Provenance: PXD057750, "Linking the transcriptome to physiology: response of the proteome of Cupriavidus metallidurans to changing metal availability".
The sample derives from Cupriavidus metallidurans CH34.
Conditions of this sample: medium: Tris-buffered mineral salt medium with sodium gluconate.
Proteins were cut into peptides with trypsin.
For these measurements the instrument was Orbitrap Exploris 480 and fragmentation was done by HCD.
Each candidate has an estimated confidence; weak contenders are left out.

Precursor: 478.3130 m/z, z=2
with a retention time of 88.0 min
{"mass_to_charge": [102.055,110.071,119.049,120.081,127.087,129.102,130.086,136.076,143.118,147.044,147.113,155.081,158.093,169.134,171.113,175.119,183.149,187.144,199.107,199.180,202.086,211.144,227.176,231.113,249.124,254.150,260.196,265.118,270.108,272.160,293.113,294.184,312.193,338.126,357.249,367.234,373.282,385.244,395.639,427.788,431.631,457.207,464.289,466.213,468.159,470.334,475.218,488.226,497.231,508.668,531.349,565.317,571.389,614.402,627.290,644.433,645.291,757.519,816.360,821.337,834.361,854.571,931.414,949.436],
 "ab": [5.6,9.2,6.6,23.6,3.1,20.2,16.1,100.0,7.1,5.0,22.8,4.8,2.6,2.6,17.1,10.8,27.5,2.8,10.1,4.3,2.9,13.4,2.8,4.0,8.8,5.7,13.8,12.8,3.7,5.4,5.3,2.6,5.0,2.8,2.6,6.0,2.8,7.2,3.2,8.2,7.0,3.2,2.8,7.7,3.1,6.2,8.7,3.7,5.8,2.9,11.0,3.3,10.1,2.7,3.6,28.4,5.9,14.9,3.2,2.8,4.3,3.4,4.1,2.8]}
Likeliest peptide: TPILGTIIK
Probability: 99%
Competing matches: -
Explained intensity: 34% | Cleavages seen: 7 of 8 | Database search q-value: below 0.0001 | Taxon: Cupriavidus metallidurans | Precursor neutral mass: 954.611 Da | Order taken from the database: G5-T6
Fragment annotation:
129.10: y1-18
130.09: y1-17
147.11: y1
171.11: a2
199.11: b2
254.15: int. LGT-18
260.20: y2
272.16: int. LGT
294.18: b3-18
312.19: b3
373.28: y3
385.24: int. ILGT
427.79: y8^2+
464.29: b5-18
531.35: y5
644.43: y6
757.52: y7
854.57: y8